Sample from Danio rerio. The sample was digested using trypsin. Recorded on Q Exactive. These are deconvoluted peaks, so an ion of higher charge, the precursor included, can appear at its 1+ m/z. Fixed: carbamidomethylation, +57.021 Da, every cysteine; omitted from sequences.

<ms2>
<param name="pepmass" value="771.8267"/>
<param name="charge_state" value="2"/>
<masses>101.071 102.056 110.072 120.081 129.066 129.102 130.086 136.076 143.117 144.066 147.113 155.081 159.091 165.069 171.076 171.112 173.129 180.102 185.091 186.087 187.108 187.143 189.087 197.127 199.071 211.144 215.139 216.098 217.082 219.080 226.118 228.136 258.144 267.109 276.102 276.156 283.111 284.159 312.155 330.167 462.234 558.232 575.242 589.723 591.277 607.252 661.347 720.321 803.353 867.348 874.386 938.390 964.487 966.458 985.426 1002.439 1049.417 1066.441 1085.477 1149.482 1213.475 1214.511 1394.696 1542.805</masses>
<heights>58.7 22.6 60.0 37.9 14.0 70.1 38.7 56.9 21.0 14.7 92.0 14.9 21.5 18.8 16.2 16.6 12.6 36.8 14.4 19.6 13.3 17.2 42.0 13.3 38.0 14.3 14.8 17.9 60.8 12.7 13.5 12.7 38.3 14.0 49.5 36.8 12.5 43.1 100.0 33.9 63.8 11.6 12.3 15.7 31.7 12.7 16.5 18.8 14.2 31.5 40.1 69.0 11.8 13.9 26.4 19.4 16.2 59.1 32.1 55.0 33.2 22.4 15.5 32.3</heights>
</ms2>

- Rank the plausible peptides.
  DTIM(+15.99)QAM(+15.99)EEWEK
Confidence in the match: 0.99
Next best: nothing close

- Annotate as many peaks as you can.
  147.113 y1, 276.156 y2, 462.234 y3, 591.277 y4, 720.321 y5, 867.348 y6, 938.390 y7, 1066.441 y8, 1213.475 y9, 607.252 y9^2, 217.082 b2, 330.167 b3, 129.102 y1-H2O, 130.086 y1-NH3, 258.144 y2-H2O, 803.353 y6-CH4SO, 1049.417 y8-NH3, 1149.482 y9-CH4SO, 199.071 b2-H2O, 312.155 b3-H2O, 189.087 a2, 187.143 int. TI-CO, 197.127 int. TI-H2O, 215.139 int. TI, 219.080 int. AM(+15.99), 276.102 int. M(+15.99)Q, 101.071 Q immonium, 102.056 E immonium, 159.091 W immonium